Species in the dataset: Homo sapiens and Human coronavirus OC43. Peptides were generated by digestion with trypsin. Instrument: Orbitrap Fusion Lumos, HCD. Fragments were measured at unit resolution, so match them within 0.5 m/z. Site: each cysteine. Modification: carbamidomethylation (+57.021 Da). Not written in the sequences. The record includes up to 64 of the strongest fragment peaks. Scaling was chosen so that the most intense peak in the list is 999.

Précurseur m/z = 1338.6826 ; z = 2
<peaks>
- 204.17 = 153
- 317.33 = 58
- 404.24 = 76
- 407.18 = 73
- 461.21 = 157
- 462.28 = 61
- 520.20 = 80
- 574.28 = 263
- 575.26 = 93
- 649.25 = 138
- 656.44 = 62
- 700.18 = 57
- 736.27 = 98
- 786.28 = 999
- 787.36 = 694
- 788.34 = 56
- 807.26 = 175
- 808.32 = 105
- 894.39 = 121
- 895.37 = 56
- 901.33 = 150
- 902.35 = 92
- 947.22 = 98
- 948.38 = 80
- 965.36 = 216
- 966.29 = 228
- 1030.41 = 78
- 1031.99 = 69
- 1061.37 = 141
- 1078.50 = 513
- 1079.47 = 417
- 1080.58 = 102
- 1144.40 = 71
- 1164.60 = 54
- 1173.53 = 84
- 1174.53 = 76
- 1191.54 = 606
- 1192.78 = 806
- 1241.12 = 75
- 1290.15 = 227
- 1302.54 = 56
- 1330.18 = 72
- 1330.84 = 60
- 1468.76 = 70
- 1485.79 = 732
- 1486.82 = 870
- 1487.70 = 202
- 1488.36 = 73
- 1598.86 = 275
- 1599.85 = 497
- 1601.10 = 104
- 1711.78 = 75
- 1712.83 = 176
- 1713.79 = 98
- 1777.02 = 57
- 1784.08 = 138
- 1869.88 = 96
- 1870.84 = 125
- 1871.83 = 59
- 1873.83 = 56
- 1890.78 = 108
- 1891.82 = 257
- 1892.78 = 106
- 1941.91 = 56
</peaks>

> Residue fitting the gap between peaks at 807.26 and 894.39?
Observed difference: 87.13. Matching residue: serine (S). Residue mass: 87.03.

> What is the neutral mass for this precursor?
Take the m/z, subtract 1.00728, multiply what remains by 2, and you get 2675.351 Da.

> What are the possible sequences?
KYDLESASAILPSSAIEDPDLGSLGK
Estimated confidence: 0.99

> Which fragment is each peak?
{"y8": 786.28, "y24++": 1192.78, "y15": 1485.79, "b11": 1191.54, "b10": 1078.50, "b10 isotope": 1079.47, "y16": 1598.86, "y6": 574.28, "b9": 965.36, "b7": 807.26, "y5": 461.21, "y2": 204.17, "y9": 901.33, "b10-NH3": 1061.37, "b5": 649.25, "y19 isotope": 1870.84, "b8": 894.39, "b18": 1890.78, "b7 isotope": 808.32, "b6": 736.27, "y19": 1869.88, "y6 isotope": 575.26, "y9 isotope": 902.35, "b11-H2O": 1173.53, "b4": 520.20, "y10": 1030.41, "y4": 404.24, "y17": 1711.78, "b3": 407.18, "y15-NH3": 1468.76, "y5 isotope": 462.28, "y3": 317.33, "b8 isotope": 895.37, "b18-NH3": 1873.83}

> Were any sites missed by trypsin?
Missed cleavage count: 1; located after K1.

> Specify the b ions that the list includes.
b3, b4, b5, b6, b7, b8, b9, b10, b11 and b18.